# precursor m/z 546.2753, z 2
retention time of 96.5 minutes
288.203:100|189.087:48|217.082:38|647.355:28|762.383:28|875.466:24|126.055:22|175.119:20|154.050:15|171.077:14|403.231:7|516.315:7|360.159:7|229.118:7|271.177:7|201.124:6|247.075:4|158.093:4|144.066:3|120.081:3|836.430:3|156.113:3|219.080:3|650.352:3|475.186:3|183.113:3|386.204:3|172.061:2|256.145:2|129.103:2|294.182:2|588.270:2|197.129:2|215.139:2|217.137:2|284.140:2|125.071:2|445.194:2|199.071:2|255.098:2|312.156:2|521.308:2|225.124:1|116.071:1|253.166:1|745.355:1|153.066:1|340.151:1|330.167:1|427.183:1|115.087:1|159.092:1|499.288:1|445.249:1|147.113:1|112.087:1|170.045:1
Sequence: SELDMLDIR 0.99
Molecular formula: C45H78N12O17S; Calculated monoisotopic mass: 1090.5329 Da; Error: +2.9 ppm; Share of listed intensity explained: 77%; Bond coverage: 7 of 8; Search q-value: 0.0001; Observed mass: 1090.536 Da; Residues whose order the peaks leave open: S1-E2
Interpreted peaks:
- immonium R-NH3, 112.087
- y1-NH3, 158.093
- y1, 175.119
- a2, 189.087
- b2-H2O, 199.071
- int. LD-CO, 201.124
- b2, 217.082
- int. DM-CO, 219.080
- int. LD, 229.118
- int. DM, 247.075
- y2-NH3, 271.177
- y2, 288.203
- b3-H2O, 312.156
- b3, 330.167
- int. LDM, 360.159
- y3-NH3, 386.204
- y3, 403.231
- b4-H2O, 427.183
- b4, 445.194
- int. DMLD, 475.186
- y4-NH3, 499.288
- y4, 516.315
- y5, 647.355
- y6-NH3, 745.355
- y6, 762.383
- y7, 875.466

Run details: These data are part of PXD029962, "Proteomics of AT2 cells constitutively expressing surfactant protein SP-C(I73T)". Organism(s): Mus musculus. Sample conditions: strain: C57BL/6J; material: isolated lung alveolar type 2 cells; genotype: wild type (WT/CreERT). Digestion protease: trypsin. Acquisition: HCD on Q Exactive HF.